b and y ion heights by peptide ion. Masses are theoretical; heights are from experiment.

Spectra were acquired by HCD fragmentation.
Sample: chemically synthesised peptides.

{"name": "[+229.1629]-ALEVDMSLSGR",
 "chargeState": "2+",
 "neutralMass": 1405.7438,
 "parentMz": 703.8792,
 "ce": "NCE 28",
 "mz_array": [175.12, 232.14, 301.21, 319.17, 414.29, 519.29, 543.33, 642.40, 650.33, 757.43, 765.36, 864.42, 888.47, 975.50, 993.47, 1088.59, 1106.55, 1175.62],
 "intensity_array": [11, 3, 23, 5, 13, 3, 22, 9, 100, 76, 5, 15, 9, 14, 15, 7, 18, 6],
 "annotation": ["y1", "y2", "b1", "y3", "b2", "y5", "b3", "b4", "y6", "b5", "y7", "y8", "b6", "b7", "y9", "b8", "y10", "b9"]}

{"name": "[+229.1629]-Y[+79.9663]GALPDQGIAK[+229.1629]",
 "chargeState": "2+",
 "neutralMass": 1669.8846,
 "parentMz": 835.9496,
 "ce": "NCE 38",
 "mz_array": [376.28, 447.31, 473.20, 479.28, 530.22, 535.82, 560.40, 601.26, 617.42, 714.34, 745.48, 811.40, 860.50, 926.42, 957.56, 1054.48, 1070.64, 1111.50, 1141.68, 1198.70, 1224.59, 1295.62],
 "intensity_array": [70, 71, 36, 3, 23, 1, 11, 90, 30, 100, 46, 1, 8, 39, 78, 7, 8, 7, 2, 8, 6, 4],
 "annotation": ["y1", "y2", "b1", "y7 2+", "b2", "y8 2+", "y3", "b3", "y4", "b4", "y5", "b5", "y6", "b6", "y7", "b7", "y8", "b8", "y9", "y10", "b9", "b10"]}

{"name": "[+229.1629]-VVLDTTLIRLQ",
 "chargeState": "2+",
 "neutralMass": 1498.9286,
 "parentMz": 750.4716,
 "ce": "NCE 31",
 "mz_array": [147.08, 260.16, 329.24, 416.26, 428.31, 529.35, 541.39, 620.89, 642.43, 656.42, 677.44, 743.48, 757.47, 844.53, 858.51, 959.55, 971.60, 1072.64, 1084.68, 1171.70],
 "intensity_array": [10, 14, 100, 9, 55, 6, 21, 62, 5, 83, 27, 10, 8, 64, 12, 16, 13, 20, 6, 30],
 "annotation": ["y1", "y2", "b1", "y3", "b2", "y4", "b3", "b9 2+", "y5", "b4", "b10 2+", "y6", "b5", "y7", "b6", "y8", "b7", "y9", "b8", "y10"]}

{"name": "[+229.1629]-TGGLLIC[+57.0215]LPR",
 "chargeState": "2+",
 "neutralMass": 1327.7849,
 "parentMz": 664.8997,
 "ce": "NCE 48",
 "mz_array": [175.12, 272.17, 331.22, 385.26, 388.24, 445.26, 545.29, 558.34, 658.37, 671.43, 771.45, 784.51, 884.54, 941.56, 944.54, 998.58],
 "intensity_array": [31, 46, 13, 10, 7, 39, 9, 100, 5, 85, 5, 19, 1, 2, 4, 5],
 "annotation": ["y1", "y2", "b1", "y3", "b2", "b3", "y4", "b4", "y5", "b5", "y6", "b6", "y7", "y8", "b7", "y9"]}

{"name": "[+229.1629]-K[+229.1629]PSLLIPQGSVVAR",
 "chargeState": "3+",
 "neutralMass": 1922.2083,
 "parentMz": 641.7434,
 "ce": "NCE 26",
 "mz_array": [175.12, 294.22, 386.26, 407.23, 442.80, 463.77, 499.34, 555.89, 587.43, 588.35, 620.37, 668.44, 716.40, 740.47, 790.00, 813.46, 839.54, 875.06, 926.54, 997.68, 1039.63, 1110.77, 1336.79],
 "intensity_array": [3, 9, 2, 38, 10, 3, 48, 100, 5, 6, 1, 3, 4, 1, 2, 56, 2, 1, 4, 4, 2, 10, 3],
 "annotation": ["y1", "b1 2+", "b3 2+", "y8 2+", "b4 2+", "y9 2+", "b5 2+", "b6 2+", "b1", "y6", "y12 2+", "b8 2+", "y7", "b10 2+", "b11 2+", "y8", "b12 2+", "b13 2+", "y9", "b5", "y10", "b6", "y13"]}

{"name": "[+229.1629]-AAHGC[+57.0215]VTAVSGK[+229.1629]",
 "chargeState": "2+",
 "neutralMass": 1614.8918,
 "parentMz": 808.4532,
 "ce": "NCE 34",
 "mz_array": [301.21, 372.24, 433.30, 509.30, 520.33, 566.32, 619.40, 622.83, 658.35, 690.43, 726.36, 791.48, 890.55, 926.47, 997.51, 1050.58, 1096.58, 1107.60, 1244.66, 1315.70],
 "intensity_array": [63, 94, 37, 87, 95, 20, 37, 37, 28, 33, 22, 52, 45, 21, 43, 33, 38, 100, 52, 36],
 "annotation": ["b1", "b2", "y2", "b3", "y3", "b4", "y4", "y10 2+", "y11 2+", "y5", "b5", "y6", "y7", "b7", "b8", "y8", "b9", "y9", "y10", "y11"]}

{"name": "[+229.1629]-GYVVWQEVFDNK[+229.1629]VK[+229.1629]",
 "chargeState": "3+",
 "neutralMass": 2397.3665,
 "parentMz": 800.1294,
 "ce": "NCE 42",
 "mz_array": [287.19, 376.28, 416.80, 450.26, 473.83, 475.34, 531.34, 549.32, 604.87, 648.39, 654.41, 718.93, 782.96, 832.60, 834.47, 876.00, 925.53, 946.64, 962.53, 1061.67, 1091.57, 1190.64, 1208.74, 1307.81, 1452.74],
 "intensity_array": [34, 57, 4, 85, 41, 29, 5, 100, 7, 88, 5, 2, 3, 4, 20, 3, 1, 9, 13, 5, 12, 3, 6, 2, 2],
 "annotation": ["b1", "y1", "y3 2+", "b2", "y4 2+", "y2", "y5 2+", "b3", "y6 2+", "b4", "y7 2+", "y8 2+", "y9 2+", "y3", "b5", "y10 2+", "y11 2+", "y4", "b6", "y5", "b7", "b8", "y6", "y7", "b10"]}

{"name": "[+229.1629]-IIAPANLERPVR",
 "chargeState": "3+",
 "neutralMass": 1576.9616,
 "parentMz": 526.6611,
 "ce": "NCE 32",
 "mz_array": [175.12, 264.17, 343.25, 371.24, 385.24, 442.26, 456.34, 561.82, 604.37, 618.36, 652.90, 656.38, 695.47, 702.43, 809.51, 922.59, 1051.63, 1122.64],
 "intensity_array": [76, 52, 43, 38, 10, 2, 36, 40, 24, 100, 10, 5, 36, 81, 43, 2, 26, 5],
 "annotation": ["y1", "y4 2+", "b1", "y3", "y6 2+", "y7 2+", "b2", "y10 2+", "b9 2+", "y11 2+", "b10 2+", "y5", "b5", "b11 2+", "b6", "b7", "b8", "y10"]}

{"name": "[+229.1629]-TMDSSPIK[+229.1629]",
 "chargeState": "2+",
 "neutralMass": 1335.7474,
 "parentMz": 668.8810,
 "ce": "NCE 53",
 "mz_array": [331.22, 376.28, 462.26, 489.36, 577.29, 586.41, 664.32, 673.44, 751.35, 760.48],
 "intensity_array": [72, 68, 22, 10, 100, 18, 20, 2, 9, 2],
 "annotation": ["b1", "y1", "b2", "y2", "b3", "y3", "b4", "y4", "b5", "y5"]}

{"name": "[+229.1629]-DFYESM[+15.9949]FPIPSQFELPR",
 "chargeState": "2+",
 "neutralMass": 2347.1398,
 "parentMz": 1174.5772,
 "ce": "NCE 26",
 "mz_array": [175.12, 272.17, 345.20, 385.26, 492.27, 514.30, 655.33, 661.37, 784.37, 789.43, 871.40, 876.46, 973.51, 1018.44, 1183.65, 1330.72, 1375.64, 1564.78],
 "intensity_array": [7, 28, 27, 23, 18, 6, 18, 8, 42, 5, 17, 5, 100, 23, 63, 15, 45, 6],
 "annotation": ["y1", "y2", "b1", "y3", "b2", "y4", "b3", "y5", "b4", "y6", "b5", "y7", "y8", "b6", "y10", "y11", "b9", "y13"]}